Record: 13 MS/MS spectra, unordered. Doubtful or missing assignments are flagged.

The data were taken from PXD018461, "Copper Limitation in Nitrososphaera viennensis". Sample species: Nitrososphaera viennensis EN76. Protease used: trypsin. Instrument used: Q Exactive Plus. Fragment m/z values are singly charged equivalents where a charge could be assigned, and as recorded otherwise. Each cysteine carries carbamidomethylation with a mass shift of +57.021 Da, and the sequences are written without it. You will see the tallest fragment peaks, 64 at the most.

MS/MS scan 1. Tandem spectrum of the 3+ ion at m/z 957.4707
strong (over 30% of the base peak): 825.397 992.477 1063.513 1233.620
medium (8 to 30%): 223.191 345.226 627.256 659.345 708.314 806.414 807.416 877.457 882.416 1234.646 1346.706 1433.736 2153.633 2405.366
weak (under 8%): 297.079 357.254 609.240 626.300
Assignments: 345.226 -> y3 +GLR; 659.345 -> y6 +ANE; 806.414 -> y7 +F; 877.457 -> y8 +A; 992.477 -> y9 +D; 1063.513 -> y10 +A; 1233.620 -> y12 +GI; 1346.706 -> y13 +L; 1433.736 -> y14 +S; 627.256 -> b5; 825.397 -> b7 +VV; 882.416 -> b8 +G; 609.240 -> b5-H2O; 708.314 -> b6-H2O
Top hit: DHCLTVVGPEESLSLGIADAFANEGLR (confidence 0.90)

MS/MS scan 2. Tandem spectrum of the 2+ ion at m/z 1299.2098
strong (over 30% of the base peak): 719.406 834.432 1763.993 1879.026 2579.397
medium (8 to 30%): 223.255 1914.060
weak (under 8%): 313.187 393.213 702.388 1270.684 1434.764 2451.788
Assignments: 719.406 -> y7; 834.432 -> y8 +D; 1914.060 -> y18; 313.187 -> b3 +NVV; 1763.993 -> b16; 1879.026 -> b17 +D; 702.388 -> y7-NH3
Top hit: NVVLEEPIRIITSLADDGTSLVSR (confidence 0.60)

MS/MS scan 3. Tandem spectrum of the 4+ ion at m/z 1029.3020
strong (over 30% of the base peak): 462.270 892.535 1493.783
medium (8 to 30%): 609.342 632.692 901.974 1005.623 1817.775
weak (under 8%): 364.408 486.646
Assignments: 462.270 -> y4; 609.342 -> y5 +F; 892.535 -> y8 +IVA; 1005.623 -> y9 +I; 1493.783 -> b13
Top hit: ESVYIRPLTFVGMHGIDLNVTKDSPTHTIIVAFPFAK (confidence 0.60)

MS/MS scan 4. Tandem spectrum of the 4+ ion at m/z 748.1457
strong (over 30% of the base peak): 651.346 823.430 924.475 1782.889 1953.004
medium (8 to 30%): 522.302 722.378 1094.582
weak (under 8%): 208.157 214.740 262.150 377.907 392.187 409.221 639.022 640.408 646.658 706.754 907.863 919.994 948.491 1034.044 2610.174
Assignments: 262.150 -> y2 +SR; 409.221 -> y3 +F; 522.302 -> y4 +L; 651.346 -> y5 +E; 722.378 -> y6 +A; 823.430 -> y7 +T; 924.475 -> y8 +T; 1094.582 -> y10 +GI; 1782.889 -> b15; 948.491 -> b16²⁺ +L; 1953.004 -> b17 +G; 392.187 -> y3-NH3
Top hit: DLPVVREPFREMAQNLGITTAELFSR (confidence 0.90)

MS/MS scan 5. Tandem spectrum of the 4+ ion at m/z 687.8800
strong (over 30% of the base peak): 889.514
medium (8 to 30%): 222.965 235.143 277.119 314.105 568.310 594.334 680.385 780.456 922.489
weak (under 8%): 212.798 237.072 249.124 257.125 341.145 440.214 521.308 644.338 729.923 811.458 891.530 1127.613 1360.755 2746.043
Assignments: 889.514 -> y8; 594.334 -> y11²⁺ +ANL; 680.385 -> y13²⁺ +TA; 729.923 -> y14²⁺ +V; 811.458 -> y15²⁺ +Y; 568.310 -> b5; 780.456 -> b7 +VI; 1127.613 -> b10 +FEA; 249.124 -> int. FE-CO; 257.125 -> int. AAN; 277.119 -> int. FE; 341.145 -> int. PDQ; 440.214 -> int. PDQV
Top hit: VKPDQVIFEAYVTAANLPLAKEGFK (confidence 0.90)

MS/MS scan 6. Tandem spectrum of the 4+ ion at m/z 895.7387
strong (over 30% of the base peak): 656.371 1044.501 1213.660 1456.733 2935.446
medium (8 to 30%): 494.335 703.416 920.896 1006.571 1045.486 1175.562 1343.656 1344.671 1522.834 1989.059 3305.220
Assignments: 703.416 -> y6; 1213.660 -> y11; 1044.501 -> b10; 1343.656 -> b13 +IEG; 1456.733 -> b14 +L; 1344.671 -> b13+i
Top hit: RLSEASDGLDIEGLIVTNIEKIGPQDLAVLCLK (confidence 0.60)

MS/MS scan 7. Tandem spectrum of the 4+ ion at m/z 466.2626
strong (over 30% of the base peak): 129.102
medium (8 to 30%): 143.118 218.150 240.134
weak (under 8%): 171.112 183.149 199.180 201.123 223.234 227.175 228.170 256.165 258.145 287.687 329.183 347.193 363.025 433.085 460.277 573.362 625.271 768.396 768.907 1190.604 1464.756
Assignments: 218.150 -> y2 +KA; 347.193 -> y3 +E; 460.277 -> y4 +L; 573.362 -> y5 +L; 1464.756 -> y13; 768.396 -> y14²⁺ +A; 228.170 -> b2 +VK; 201.123 -> y2-NH3; 329.183 -> y3-H2O
Top hit: VKVAGFDQHHGLLLEKA (confidence 0.90)

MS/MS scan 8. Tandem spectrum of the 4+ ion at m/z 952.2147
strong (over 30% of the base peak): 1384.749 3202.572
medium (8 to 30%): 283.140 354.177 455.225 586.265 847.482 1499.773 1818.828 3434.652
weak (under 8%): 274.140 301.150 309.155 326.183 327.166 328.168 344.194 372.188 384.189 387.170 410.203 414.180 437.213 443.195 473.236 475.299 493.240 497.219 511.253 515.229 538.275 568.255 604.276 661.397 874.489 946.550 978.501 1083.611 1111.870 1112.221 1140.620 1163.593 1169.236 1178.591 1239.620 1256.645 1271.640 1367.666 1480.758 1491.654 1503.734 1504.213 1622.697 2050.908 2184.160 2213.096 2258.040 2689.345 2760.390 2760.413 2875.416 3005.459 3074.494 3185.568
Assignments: 475.299 -> y4; 661.397 -> y6 +SV; 847.482 -> y7 +W; 946.550 -> y8 +V; 1083.611 -> y9 +H; 1140.620 -> y10 +G; 1384.749 -> y12 +PF; 1499.773 -> y13 +D; 2184.160 -> y19; 1178.591 -> y21²⁺ +GD; 1271.640 -> y22²⁺ +W; 2689.345 -> y23 +F; 2760.390 -> y24 +A; 2875.416 -> y25 +D; 1503.734 -> y26²⁺ +M; 3202.572 -> y28 +PV; 1111.870 -> y29³⁺ +M; 3434.652 -> y30 +T; 1169.236 -> y31³⁺ +A; 301.150 -> b4; 372.188 -> b5 +A; 473.236 -> b6 +T; 604.276 -> b7 +M; 1622.697 -> b16; 3185.568 -> y28-NH3; 283.140 -> b4-H2O; 354.177 -> b5-H2O; 455.225 -> b6-H2O; 586.265 -> b7-H2O; 344.194 -> a5; 274.140 -> int. TAT; 328.168 -> int. MPV; 443.195 -> int. PVMD; 538.275 -> int. PFGHV
Top hit: AGATATMPVMDAFWGDRMGQLVDPFGHVWSVATRK (confidence 0.99)

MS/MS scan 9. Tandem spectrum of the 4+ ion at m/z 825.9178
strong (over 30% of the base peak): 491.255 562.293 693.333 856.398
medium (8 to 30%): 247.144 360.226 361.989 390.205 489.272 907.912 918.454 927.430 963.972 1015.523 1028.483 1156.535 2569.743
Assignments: 390.205 -> y3 +QSR; 491.255 -> y4 +T; 562.293 -> y5 +A; 693.333 -> y6 +M; 856.398 -> y7 +Y; 927.430 -> y8 +A; 1028.483 -> y9 +T; 1156.535 -> y10 +Q; 963.972 -> y17²⁺; 247.144 -> b2 +FV; 360.226 -> b3 +L; 489.272 -> b4 +E; 918.454 -> b9; 1015.523 -> b10 +P
Top hit: FVLELGGSDPFIVLDDADLKQTAYMATQSR (confidence 0.90)

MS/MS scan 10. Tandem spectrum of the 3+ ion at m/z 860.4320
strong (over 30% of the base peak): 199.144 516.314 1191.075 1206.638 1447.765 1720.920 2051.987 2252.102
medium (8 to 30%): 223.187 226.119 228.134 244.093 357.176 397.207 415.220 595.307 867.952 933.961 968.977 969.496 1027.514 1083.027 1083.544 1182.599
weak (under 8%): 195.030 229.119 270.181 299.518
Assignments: 516.314 -> y4; 1447.765 -> y11; 867.952 -> y14²⁺ +TAD; 968.977 -> y16²⁺ +AM; 2051.987 -> y17 +D; 2252.102 -> y19 +SI; 1191.075 -> y20²⁺ +E; 199.144 -> b2 +VV; 415.220 -> b4 +ES; 397.207 -> b4-H2O; 229.119 -> int. VE
Top hit: VVESIDAMTADWTRLPYDVIER (confidence 0.90)

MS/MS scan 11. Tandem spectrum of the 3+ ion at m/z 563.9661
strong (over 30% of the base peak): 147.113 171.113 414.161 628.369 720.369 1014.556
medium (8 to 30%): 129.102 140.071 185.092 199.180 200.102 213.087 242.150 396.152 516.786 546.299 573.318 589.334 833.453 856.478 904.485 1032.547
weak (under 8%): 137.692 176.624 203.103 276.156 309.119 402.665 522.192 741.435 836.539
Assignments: 147.113 -> y1 +K; 589.334 -> y5; 720.369 -> y6 +M; 833.453 -> y7 +I; 904.485 -> y8 +A; 1032.547 -> y10 +GA; 573.318 -> y11²⁺ +L; 129.102 -> y1-H2O; 213.087 -> b2-H2O; 414.161 -> b4-H2O; 203.103 -> a2; 171.113 -> int. LG; 200.102 -> int. GAA; 242.150 -> int. LGA
Top hit: ETNSLLGAAIMNEAKK (confidence 0.90)

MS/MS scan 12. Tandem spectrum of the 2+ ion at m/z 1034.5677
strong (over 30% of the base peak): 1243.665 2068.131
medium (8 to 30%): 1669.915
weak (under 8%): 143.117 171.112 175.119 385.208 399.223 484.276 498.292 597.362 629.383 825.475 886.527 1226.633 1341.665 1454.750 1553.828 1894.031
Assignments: 175.119 -> y1 +R; 629.383 -> y5; 886.527 -> y7 +TR; 1243.665 -> y10 +PME; 1669.915 -> y14; 171.112 -> b2 +GI; 399.223 -> b4 +ID; 498.292 -> b5 +V; 597.362 -> b6 +V; 825.475 -> b8 +ID; 1894.031 -> b17; 1226.633 -> y10-NH3; 1341.665 -> y11-NH3; 1454.750 -> y12-NH3; 1553.828 -> y13-NH3; 143.117 -> a2; 2068.131 -> precursor
Top hit: GIIDVVIDPMETRPMIIR (confidence 0.90)

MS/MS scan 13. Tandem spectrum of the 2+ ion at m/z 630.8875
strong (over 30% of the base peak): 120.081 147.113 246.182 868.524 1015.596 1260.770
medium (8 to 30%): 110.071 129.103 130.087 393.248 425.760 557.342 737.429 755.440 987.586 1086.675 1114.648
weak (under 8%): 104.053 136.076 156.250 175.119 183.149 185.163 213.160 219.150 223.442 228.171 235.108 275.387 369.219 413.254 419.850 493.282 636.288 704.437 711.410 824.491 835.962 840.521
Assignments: 147.113 -> y1 +K; 246.182 -> y2 +V; 393.248 -> y3 +F; 704.437 -> y6 +PTL; 557.342 -> b5; 755.440 -> b7 +PT; 868.524 -> b8 +L; 1015.596 -> b9 +F; 1114.648 -> b10 +V; 129.103 -> y1-H2O; 130.087 -> y1-NH3; 228.171 -> y2-H2O; 737.429 -> b7-H2O; 369.219 -> b7-H2O²⁺; 425.760 -> b8-H2O²⁺; 1260.770 -> precursor; 120.081 -> Imm-F
Top hit: RISSLPTLFVK (confidence 0.99)